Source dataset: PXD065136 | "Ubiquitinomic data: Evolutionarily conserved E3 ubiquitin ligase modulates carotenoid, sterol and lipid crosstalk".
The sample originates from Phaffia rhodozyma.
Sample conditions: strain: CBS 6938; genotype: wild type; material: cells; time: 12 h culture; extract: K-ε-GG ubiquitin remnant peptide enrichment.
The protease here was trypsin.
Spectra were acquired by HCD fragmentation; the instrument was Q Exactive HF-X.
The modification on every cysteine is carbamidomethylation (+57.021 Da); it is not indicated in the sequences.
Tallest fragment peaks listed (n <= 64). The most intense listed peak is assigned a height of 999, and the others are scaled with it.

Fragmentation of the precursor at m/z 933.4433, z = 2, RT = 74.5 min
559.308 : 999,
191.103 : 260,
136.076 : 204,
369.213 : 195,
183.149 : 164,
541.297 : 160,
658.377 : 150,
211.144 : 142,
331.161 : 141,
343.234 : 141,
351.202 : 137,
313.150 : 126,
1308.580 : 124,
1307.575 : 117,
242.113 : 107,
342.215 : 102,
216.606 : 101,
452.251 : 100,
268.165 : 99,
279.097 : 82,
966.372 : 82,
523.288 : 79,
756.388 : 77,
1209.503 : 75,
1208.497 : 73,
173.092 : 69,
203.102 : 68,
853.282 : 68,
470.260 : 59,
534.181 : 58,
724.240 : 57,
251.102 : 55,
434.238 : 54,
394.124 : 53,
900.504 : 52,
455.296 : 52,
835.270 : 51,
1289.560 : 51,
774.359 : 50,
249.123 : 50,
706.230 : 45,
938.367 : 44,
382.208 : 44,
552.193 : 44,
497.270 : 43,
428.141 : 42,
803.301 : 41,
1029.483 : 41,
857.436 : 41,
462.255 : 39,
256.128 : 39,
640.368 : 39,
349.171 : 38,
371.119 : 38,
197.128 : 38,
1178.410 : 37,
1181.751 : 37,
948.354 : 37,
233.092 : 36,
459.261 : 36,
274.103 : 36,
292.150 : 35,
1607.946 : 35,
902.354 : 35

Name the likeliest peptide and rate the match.
1. YDDGTGDELK(gg)VPLGTTA 0.99

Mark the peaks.
- 136.076: Imm-Y
- 173.092: y2-H2O
- 183.149: int PL-CO
- 191.103: y2
- 197.128: int VP
- 203.102: int TT
- 211.144: int PL
- 251.102: a2
- 268.165: int PLG
- 274.103: int DGT
- 279.097: b2
- 292.150: y3
- 331.161: y4-H2O
- 342.215: int K(gg)V
- 349.171: y4
- 369.213: int PLGT
- 394.124: b3
- 455.296: int LK(gg)V
- 462.255: y5
- 470.260: int PLGTT
- 534.181: b5-H2O
- 541.297: y6-H2O
- 552.193: b5
- 559.308: y6
- 640.368: y7-H2O
- 658.377: y7
- 706.230: b7-H2O
- 724.240: b7
- 835.270: b8-H2O
- 853.282: b8
- 938.367: a9
- 948.354: b9-H2O
- 966.372: b9
- 1208.497: b10
- 1209.503: b10 M+1
- 1289.560: b11-H2O
- 1307.575: b11
- 1308.580: b11 M+1

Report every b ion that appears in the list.
b2, b3, b5, b7, b8, b9, b10 and b11.

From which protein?
Clavaminate synthase-like protein (A0A0F7SP63), residues 186 to 202; number of other genes with the same peptide: 1.

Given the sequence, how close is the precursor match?
The theoretical m/z is 933.4418, which gives an error of +1.6 ppm.